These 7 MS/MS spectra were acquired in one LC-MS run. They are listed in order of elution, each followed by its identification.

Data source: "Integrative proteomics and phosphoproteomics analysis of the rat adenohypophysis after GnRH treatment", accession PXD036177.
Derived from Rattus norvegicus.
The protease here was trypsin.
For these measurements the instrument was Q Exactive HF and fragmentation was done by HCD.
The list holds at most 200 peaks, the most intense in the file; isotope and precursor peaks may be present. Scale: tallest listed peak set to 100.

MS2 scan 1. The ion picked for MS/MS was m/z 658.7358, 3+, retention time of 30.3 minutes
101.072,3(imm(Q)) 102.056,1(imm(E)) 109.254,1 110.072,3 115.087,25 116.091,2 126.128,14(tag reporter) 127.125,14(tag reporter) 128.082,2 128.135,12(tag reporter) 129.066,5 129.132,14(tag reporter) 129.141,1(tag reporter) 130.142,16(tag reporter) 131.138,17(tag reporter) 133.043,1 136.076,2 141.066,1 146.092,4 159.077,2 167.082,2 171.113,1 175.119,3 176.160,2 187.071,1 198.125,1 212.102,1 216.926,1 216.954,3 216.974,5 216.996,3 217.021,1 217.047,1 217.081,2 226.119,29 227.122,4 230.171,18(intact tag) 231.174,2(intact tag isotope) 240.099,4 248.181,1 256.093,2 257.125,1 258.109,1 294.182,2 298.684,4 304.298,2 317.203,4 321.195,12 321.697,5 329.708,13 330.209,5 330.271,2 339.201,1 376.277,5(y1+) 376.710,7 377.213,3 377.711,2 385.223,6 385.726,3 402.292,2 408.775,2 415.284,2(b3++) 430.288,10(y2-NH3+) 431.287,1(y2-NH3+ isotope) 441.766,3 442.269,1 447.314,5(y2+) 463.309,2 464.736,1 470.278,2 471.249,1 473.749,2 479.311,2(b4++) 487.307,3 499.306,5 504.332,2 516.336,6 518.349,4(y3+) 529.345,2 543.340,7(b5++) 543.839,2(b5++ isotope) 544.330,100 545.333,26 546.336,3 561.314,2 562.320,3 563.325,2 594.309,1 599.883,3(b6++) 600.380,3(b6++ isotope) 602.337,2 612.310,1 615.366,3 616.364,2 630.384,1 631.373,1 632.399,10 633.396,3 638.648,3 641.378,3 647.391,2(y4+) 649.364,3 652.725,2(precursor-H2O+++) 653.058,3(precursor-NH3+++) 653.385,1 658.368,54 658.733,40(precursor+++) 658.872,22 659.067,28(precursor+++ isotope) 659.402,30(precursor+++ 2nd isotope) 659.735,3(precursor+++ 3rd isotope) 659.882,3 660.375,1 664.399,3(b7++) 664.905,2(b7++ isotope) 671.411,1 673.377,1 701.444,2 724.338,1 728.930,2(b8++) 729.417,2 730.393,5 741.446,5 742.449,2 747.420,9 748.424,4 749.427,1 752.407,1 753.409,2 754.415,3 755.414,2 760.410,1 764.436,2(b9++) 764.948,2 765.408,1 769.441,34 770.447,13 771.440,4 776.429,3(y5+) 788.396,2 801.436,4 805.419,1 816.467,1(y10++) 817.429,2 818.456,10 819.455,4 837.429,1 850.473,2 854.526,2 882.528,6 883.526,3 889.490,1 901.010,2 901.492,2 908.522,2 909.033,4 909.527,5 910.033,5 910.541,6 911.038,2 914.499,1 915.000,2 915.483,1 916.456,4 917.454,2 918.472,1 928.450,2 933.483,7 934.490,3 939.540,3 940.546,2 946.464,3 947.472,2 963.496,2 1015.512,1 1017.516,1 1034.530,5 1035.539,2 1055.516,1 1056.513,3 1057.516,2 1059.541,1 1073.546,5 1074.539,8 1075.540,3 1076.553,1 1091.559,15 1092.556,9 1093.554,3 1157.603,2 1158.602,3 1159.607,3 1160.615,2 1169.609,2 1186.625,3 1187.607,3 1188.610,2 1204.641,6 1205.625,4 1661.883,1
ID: (tmt)-LK(tmt)EQQLEEAAK(tmt) 0.90
Precursor error: +4.6 ppm
Cleavages seen: 9 of 10
Observed mass: 1973.186 Da
Order not fixed by the main ion series: K2-E3

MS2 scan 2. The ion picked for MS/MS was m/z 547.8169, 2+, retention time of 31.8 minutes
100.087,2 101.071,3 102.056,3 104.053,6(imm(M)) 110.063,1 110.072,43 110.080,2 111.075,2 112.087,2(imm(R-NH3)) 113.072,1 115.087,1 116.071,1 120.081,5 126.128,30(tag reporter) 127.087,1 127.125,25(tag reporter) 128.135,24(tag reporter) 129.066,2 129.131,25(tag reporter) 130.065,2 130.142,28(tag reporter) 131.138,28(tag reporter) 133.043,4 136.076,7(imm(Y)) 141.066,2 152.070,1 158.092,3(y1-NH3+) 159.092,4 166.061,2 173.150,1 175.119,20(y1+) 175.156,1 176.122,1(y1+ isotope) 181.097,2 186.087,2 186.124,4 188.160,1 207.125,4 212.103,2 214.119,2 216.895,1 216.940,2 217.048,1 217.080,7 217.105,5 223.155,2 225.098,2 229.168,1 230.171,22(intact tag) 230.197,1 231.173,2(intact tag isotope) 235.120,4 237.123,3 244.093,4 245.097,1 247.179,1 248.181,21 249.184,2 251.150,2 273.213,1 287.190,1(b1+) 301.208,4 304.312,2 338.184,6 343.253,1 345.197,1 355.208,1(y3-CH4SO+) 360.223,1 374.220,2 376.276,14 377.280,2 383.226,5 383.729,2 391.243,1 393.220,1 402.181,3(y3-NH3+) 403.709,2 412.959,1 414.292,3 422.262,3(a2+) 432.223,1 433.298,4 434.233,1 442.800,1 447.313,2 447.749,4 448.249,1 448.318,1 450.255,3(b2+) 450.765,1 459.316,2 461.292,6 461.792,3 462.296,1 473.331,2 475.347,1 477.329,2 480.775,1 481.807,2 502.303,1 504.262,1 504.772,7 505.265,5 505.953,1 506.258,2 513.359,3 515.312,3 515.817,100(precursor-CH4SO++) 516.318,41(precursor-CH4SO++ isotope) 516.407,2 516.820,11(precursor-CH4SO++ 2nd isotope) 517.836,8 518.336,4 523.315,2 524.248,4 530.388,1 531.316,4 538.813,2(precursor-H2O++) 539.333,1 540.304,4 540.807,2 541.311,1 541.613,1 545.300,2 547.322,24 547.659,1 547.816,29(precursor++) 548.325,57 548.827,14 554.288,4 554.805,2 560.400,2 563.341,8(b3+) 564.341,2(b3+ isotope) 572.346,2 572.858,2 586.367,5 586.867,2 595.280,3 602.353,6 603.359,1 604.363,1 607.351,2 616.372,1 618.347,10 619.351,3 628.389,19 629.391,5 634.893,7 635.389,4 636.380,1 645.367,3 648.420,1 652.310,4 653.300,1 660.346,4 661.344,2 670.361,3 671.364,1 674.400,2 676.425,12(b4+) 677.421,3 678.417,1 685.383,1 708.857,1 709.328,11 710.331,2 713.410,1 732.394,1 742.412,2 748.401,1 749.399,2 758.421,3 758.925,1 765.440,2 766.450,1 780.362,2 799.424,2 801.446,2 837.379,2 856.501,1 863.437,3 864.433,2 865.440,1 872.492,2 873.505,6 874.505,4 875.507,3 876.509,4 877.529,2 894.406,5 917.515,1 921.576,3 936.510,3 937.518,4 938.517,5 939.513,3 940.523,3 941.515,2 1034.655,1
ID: (tmt)-GYLLPM(ox)R 0.85; or (tmt)-GYILPM(ox)R 0.05
I/L variants: identical fragment masses.
Precursor error: +3.2 ppm
Cleavages seen: 5 of 6
Observed mass: 1093.619 Da
Order not fixed by the main ion series: P5-M6

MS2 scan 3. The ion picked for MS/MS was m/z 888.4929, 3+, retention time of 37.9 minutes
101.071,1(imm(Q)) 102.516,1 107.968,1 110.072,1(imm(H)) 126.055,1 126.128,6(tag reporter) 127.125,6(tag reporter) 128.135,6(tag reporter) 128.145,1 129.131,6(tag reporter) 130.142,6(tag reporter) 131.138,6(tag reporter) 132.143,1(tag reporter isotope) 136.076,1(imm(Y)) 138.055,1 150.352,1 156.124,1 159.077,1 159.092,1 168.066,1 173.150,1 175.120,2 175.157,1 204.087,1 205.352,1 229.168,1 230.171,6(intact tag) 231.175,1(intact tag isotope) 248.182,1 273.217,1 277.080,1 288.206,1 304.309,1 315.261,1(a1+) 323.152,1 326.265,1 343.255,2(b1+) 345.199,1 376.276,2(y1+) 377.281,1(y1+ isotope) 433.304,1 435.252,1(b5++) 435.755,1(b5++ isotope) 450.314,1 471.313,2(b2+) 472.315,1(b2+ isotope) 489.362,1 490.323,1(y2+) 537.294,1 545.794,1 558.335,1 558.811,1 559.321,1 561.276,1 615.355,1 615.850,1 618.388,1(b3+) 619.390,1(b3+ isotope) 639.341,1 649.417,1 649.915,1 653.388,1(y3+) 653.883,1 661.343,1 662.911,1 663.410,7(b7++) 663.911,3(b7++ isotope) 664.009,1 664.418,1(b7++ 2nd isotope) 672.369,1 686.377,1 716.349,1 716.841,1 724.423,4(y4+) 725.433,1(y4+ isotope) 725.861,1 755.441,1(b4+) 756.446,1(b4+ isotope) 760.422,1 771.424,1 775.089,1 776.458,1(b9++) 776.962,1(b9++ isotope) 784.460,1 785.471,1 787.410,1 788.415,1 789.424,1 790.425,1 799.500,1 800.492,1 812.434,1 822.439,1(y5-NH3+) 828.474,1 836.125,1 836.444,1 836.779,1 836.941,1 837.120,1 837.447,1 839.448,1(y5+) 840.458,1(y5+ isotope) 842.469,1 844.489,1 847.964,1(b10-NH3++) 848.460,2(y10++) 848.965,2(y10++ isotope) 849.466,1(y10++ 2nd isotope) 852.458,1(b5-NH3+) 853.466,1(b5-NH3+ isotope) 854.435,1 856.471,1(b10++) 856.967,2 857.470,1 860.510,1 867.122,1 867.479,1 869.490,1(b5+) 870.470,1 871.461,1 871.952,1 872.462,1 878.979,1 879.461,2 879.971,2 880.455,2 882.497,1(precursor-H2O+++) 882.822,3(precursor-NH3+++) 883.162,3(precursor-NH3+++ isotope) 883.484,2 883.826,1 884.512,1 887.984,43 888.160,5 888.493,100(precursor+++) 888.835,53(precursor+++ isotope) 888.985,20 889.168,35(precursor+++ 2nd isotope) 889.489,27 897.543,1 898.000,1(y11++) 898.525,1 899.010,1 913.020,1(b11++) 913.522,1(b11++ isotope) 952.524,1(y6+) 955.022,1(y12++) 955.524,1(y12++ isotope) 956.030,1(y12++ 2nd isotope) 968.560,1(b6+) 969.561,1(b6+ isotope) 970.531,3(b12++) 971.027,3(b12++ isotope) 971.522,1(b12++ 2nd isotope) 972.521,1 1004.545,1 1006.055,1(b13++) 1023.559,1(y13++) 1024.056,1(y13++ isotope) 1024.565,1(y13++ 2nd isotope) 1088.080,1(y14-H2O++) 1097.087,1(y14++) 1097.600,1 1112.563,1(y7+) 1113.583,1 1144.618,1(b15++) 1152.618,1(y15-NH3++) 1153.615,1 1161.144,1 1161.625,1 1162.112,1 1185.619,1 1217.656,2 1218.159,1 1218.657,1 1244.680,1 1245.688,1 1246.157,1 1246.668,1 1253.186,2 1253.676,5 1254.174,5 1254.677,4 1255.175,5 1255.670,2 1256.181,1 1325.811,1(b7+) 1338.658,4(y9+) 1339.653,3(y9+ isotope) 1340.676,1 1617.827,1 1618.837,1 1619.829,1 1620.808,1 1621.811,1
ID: (tmt)-LQFHNVK(tmt)PEC(cam)LDAYNK(tmt) 0.99
Precursor error: +2.2 ppm
Cleavages seen: 14 of 15
Observed mass: 2662.457 Da
Order not fixed by the main ion series: P8-E9

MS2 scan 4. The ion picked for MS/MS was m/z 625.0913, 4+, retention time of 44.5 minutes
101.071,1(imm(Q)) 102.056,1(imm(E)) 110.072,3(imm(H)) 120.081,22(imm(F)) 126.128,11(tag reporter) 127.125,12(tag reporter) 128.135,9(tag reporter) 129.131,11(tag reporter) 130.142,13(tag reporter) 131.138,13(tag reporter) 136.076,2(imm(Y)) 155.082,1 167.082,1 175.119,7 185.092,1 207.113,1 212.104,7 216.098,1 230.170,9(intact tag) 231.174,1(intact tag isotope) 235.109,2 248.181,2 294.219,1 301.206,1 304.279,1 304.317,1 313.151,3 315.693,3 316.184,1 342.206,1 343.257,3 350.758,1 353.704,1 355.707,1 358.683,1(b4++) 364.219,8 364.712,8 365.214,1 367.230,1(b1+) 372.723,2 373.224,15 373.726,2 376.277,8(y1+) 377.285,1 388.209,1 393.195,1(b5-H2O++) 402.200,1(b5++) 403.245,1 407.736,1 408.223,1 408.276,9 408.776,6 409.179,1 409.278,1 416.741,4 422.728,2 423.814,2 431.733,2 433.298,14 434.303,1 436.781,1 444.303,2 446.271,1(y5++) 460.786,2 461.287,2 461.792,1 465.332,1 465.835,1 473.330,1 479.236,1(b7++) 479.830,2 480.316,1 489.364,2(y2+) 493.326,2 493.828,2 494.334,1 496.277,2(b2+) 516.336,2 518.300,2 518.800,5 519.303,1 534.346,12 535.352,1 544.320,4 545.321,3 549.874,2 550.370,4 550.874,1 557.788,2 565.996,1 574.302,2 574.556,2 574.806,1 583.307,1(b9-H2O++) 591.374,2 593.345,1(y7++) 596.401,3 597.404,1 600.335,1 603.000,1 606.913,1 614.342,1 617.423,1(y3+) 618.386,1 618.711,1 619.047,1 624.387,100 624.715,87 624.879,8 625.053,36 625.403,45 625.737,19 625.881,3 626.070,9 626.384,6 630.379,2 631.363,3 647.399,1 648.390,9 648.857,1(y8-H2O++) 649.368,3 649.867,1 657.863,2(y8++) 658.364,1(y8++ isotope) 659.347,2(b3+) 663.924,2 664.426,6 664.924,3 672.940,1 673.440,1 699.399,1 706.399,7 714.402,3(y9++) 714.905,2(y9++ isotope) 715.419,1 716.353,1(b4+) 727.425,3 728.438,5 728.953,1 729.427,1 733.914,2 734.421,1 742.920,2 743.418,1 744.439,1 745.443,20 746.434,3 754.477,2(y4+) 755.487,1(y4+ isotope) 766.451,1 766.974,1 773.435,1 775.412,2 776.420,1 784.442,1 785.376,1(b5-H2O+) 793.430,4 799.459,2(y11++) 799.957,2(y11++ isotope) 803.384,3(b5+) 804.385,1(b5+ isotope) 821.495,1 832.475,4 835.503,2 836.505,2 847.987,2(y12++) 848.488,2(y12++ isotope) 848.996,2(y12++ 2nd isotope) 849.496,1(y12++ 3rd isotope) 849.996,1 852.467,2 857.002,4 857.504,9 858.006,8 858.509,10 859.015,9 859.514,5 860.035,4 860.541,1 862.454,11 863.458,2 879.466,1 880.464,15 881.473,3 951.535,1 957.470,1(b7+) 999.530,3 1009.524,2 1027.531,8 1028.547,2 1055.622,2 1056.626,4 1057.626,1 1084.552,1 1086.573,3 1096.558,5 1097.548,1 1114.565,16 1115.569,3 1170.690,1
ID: (tmt)-HEYGSPGILEFFHHQLK(tmt) 0.90
Precursor error: +1.7 ppm
Cleavages seen: 15 of 16
Observed mass: 2496.336 Da
Order not fixed by the main ion series: none

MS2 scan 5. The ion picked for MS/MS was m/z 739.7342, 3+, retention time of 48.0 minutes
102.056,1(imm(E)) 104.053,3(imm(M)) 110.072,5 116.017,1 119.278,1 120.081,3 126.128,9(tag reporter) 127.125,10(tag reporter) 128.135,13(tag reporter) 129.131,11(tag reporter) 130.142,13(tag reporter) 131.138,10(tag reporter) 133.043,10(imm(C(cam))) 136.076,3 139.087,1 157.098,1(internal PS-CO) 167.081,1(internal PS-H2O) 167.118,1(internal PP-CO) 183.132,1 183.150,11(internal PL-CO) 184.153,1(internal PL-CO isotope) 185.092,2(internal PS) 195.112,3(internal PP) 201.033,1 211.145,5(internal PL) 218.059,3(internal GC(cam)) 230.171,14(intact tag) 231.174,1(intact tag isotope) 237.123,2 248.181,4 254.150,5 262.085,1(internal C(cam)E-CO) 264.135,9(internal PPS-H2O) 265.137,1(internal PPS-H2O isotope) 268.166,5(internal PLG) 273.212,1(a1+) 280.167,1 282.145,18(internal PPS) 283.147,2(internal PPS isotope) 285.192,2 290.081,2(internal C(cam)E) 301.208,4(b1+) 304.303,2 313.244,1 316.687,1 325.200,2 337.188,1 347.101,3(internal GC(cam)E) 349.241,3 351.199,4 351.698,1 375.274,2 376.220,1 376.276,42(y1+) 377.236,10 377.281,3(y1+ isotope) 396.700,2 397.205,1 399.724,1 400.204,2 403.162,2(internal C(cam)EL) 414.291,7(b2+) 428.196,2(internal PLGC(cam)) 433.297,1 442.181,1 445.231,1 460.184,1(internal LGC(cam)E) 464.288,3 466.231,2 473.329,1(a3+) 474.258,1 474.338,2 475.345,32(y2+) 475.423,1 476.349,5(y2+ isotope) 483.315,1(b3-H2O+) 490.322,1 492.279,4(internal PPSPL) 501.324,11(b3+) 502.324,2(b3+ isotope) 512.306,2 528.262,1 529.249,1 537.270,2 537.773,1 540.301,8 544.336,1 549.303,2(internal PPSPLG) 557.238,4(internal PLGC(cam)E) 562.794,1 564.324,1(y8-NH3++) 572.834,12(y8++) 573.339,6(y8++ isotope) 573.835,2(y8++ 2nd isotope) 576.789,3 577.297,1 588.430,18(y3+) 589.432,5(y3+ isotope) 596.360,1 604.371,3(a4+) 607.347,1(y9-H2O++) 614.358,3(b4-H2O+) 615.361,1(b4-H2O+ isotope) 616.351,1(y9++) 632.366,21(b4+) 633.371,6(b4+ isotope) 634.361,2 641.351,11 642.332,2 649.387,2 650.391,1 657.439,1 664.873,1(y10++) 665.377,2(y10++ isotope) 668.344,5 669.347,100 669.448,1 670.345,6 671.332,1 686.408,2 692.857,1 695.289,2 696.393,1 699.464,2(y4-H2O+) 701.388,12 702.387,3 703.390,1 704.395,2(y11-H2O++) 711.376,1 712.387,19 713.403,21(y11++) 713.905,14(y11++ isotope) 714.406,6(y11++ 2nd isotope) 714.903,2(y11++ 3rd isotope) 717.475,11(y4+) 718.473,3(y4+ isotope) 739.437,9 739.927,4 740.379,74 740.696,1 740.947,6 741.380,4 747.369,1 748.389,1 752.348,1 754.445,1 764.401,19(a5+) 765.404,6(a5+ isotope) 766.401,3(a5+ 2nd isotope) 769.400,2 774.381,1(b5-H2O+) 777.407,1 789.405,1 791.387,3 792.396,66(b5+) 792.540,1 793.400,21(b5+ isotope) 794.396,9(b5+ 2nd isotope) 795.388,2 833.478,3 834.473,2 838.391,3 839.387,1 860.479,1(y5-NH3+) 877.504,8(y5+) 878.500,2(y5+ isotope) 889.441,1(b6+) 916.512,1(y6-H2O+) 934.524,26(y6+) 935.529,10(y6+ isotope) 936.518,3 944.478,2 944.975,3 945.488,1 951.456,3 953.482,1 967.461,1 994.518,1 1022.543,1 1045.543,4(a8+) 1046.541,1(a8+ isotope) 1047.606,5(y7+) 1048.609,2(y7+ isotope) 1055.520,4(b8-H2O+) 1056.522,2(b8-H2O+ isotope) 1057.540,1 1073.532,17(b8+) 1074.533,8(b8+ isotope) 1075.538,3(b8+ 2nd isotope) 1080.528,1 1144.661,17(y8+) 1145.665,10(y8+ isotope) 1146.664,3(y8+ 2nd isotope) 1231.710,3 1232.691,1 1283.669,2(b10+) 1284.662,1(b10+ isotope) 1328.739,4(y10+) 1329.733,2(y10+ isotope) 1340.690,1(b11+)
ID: (tmt)-ALSMC(cam)PPSPLGC(cam)ELVK(tmt) 0.99
Precursor error: +1.6 ppm
Cleavages seen: 15 of 15
Observed mass: 2216.181 Da
Order not fixed by the main ion series: none

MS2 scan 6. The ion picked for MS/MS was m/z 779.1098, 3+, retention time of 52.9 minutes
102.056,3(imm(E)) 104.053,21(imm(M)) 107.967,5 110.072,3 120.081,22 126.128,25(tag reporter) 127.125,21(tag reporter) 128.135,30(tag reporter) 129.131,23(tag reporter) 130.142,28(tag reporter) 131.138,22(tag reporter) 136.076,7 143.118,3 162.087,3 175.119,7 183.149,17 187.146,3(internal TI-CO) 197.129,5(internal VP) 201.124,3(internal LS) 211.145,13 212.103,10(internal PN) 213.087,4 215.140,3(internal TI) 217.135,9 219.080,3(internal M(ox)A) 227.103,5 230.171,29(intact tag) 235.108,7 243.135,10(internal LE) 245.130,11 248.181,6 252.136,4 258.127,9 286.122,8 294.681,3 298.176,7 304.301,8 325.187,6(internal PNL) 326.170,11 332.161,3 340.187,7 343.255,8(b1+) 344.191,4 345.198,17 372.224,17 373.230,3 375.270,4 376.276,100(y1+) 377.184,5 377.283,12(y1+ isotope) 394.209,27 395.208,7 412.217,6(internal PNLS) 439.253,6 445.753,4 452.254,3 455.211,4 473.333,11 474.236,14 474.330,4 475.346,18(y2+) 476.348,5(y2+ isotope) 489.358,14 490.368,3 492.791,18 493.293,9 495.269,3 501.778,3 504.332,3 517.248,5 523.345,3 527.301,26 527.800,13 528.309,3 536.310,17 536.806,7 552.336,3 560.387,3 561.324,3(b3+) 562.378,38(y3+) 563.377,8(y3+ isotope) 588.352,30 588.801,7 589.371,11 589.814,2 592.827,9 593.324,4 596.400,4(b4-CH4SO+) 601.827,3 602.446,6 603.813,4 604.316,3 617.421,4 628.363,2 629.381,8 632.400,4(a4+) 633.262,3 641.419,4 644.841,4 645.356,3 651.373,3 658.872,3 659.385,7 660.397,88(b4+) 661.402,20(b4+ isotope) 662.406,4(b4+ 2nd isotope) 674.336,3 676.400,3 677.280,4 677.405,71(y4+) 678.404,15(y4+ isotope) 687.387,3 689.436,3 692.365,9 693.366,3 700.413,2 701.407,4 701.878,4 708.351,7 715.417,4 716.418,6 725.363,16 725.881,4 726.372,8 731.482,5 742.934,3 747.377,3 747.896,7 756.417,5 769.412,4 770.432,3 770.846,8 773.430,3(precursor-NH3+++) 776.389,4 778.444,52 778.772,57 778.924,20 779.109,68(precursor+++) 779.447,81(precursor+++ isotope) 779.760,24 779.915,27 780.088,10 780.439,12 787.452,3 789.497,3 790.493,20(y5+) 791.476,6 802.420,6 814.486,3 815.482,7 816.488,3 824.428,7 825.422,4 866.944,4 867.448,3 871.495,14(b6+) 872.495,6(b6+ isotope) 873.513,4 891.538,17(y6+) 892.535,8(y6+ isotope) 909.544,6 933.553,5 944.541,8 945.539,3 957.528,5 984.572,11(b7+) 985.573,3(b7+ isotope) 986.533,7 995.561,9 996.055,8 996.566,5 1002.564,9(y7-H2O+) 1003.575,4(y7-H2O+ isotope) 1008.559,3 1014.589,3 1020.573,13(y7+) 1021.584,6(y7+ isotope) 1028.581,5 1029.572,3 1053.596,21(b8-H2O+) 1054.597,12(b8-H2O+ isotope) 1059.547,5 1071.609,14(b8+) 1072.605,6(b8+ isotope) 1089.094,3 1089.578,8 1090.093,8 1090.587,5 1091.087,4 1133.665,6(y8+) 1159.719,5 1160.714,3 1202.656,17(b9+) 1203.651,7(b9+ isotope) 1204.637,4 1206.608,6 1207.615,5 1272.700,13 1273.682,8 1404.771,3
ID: (tmt)-LM(ox)AVPNLSMLETIDSVK(tmt) 0.99
Precursor error: +5.6 ppm
Cleavages seen: 14 of 16
Observed mass: 2334.308 Da
Order not fixed by the main ion series: M2-A3, P5-N6

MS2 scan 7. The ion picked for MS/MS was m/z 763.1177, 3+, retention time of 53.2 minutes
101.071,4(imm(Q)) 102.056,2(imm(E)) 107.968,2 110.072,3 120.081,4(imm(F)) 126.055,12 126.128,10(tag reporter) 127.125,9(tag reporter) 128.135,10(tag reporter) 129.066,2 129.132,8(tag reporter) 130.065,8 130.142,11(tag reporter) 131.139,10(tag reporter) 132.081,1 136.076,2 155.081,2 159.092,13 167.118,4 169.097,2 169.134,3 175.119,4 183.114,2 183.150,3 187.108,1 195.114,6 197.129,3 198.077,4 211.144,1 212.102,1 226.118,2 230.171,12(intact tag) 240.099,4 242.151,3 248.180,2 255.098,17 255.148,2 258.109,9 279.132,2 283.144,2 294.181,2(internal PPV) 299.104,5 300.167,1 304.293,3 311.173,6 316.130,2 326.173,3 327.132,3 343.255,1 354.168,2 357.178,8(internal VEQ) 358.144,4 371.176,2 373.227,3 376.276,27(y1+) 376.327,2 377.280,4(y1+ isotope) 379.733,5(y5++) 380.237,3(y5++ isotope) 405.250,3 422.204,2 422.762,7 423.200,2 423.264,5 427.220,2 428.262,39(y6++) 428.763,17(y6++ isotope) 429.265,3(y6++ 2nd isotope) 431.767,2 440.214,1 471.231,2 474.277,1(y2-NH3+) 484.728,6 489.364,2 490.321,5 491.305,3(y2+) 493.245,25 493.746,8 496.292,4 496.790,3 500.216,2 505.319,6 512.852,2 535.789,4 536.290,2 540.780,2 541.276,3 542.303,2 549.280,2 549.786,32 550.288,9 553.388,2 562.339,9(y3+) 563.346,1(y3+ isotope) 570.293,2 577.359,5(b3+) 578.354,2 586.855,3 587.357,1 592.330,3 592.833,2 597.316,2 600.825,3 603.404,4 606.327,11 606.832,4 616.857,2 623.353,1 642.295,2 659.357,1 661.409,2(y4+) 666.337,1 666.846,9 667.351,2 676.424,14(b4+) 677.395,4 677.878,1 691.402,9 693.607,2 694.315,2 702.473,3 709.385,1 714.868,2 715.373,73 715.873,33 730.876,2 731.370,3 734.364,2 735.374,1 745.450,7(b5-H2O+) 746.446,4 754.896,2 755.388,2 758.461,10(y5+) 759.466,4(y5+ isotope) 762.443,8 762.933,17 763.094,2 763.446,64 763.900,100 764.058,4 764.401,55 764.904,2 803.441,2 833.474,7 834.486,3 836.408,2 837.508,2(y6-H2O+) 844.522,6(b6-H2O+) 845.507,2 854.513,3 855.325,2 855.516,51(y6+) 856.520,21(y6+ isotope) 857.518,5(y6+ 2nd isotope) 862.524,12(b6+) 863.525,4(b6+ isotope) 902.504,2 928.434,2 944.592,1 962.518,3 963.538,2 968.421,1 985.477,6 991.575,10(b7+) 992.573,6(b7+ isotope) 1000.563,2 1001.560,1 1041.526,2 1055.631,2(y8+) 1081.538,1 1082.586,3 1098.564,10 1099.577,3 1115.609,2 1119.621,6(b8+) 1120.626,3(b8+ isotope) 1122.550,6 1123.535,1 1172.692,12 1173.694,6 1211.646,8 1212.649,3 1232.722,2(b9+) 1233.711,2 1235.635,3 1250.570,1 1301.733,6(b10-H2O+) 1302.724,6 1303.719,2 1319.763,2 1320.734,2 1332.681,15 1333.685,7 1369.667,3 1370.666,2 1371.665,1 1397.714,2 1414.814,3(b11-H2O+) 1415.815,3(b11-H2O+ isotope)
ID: (tmt)-FSLVSVEQLSLPPVADK(tmt) 0.99
Precursor error: +3.1 ppm
Cleavages seen: 12 of 16
Observed mass: 2286.331 Da
Order not fixed by the main ion series: F1-L3, S5-V6, S10-L11